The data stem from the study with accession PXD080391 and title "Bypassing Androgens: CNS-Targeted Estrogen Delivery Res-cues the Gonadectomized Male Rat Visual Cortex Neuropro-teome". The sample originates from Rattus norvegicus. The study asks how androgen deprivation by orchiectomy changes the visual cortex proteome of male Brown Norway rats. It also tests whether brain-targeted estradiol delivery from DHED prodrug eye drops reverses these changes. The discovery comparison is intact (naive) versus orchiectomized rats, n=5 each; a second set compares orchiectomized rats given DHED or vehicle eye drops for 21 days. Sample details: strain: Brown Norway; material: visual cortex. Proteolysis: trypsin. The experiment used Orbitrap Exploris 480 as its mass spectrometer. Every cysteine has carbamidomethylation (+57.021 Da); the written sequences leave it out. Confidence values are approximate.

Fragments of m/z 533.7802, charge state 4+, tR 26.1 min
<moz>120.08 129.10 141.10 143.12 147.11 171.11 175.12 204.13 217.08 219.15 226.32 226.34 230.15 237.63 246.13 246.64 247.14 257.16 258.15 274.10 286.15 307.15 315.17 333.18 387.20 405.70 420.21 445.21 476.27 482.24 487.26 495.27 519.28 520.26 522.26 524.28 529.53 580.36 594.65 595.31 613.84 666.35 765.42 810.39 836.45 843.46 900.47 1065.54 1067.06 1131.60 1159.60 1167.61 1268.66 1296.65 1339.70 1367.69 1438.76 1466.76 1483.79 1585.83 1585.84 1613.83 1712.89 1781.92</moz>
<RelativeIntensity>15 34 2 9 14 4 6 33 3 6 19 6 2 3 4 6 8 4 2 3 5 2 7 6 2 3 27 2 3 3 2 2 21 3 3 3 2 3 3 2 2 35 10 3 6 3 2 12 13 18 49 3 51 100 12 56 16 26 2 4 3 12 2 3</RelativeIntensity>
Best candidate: ERPHEGTRPVHAVFVSEGK
Confidence: secure, 99%
Modified residues: none; Precursor mass error: -0.3 ppm; Intensity explained: 84%; Cleavages seen: 14 of 18; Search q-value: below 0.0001; Observed mass: 2131.092 Da
What each peak is: 120.08 -> immonium F | 129.10 -> y(1)-H2O | 143.12 -> internal AV-CO | 147.11 -> y(1) | 171.11 -> internal AV | 204.13 -> y(2) | 217.08 -> internal SE | 219.15 -> internal VF-CO | 247.14 -> internal VF | 274.10 -> internal SEG | 286.15 -> b(2) | 315.17 -> y(3)-H2O | 333.18 -> y(3) | 387.20 -> b(10)³⁺ | 420.21 -> y(4) | 476.27 -> y(13)³⁺ | 482.24 -> b(8)²⁺ | 487.26 -> y(9)²⁺ | 495.27 -> y(14)³⁺ | 519.28 -> y(5) | 520.26 -> b(4) | 529.53 -> p-NH3⁴⁺ | 666.35 -> y(6) | 765.42 -> y(7) | 836.45 -> y(8) | 900.47 -> b(16)²⁺ | 1131.60 -> a(10) | 1159.60 -> b(10) | 1268.66 -> a(11) | 1296.65 -> b(11) | 1339.70 -> a(12) | 1367.69 -> b(12) | 1438.76 -> a(13) | 1466.76 -> b(13) | 1483.79 -> y(14) | 1585.84 -> a(14) | 1613.83 -> b(14) | 1712.89 -> b(15) | 1781.92 -> b(16)-H2O